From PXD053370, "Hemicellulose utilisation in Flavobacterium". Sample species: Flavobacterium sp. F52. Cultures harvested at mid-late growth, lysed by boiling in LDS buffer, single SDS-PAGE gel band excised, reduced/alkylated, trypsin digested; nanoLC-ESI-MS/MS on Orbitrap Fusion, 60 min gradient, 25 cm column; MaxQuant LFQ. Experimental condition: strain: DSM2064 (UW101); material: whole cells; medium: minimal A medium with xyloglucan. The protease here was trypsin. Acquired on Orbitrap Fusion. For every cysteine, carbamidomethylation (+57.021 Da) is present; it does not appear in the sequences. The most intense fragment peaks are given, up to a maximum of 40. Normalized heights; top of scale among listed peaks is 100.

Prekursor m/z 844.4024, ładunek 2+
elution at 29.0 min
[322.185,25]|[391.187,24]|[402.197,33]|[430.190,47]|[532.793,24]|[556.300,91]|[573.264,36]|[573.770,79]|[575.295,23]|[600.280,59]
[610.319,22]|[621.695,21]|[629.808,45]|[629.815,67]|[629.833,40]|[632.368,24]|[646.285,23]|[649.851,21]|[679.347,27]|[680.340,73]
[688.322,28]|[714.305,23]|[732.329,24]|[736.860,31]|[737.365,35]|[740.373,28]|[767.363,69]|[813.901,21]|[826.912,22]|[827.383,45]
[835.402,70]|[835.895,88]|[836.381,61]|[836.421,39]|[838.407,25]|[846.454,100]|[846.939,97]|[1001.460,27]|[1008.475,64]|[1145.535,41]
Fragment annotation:
| m/z | ion |
|---|---|
| 322.185 | y2 +FR |
| 556.300 | y4 +PH |
| 1008.475 | y8 |
| 1145.535 | y9 +H |
| 573.264 | y9^2 |
| 629.808 | y10^2 +L |
| 679.347 | y11^2 +V |
| 736.860 | y12^2 +D |
| 430.190 | b4 |
| 680.340 | b6 +LH |
| 767.363 | b7 +S |
| 838.407 | b8 +A |
| 1001.460 | b9 +Y |
| 402.197 | a4 |
| 835.402 | precursor-H2O^2 |
| 835.895 | precursor-NH3^2 |
| 737.365 | y12^2 iso1 |
Peptide candidates:
  SQDVLHSAYMPHFR (prob. 99%)
Modifications: none
Molecular formula: C75H110N22O21S
Mass error: -2.0 ppm
Share of listed intensity explained: 47%
Backbone bonds with an ion: 10 of 13
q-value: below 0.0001
Neutral mass: 1686.790 Da
Residues the ladder does not order: S1-Q2, P11-H12, F13-R14